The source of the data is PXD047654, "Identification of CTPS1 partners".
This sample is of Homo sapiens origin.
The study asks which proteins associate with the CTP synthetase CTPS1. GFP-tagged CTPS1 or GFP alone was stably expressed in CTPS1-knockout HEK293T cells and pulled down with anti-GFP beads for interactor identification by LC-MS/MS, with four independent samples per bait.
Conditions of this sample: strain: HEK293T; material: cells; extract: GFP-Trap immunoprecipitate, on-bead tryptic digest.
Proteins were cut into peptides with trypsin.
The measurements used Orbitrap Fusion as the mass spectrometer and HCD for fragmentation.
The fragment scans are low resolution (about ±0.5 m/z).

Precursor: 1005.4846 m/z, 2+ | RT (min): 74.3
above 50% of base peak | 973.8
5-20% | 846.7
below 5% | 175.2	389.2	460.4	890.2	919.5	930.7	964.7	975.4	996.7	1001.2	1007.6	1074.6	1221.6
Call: (ac)-M(ox)EGPLSVFGDRSTGETIR (confidence 0.60)
Interpreted peaks:
y1: 175.2
y3: 389.2
y16(2+): 846.7
parent-18(2+): 996.7
y11-17: 1221.6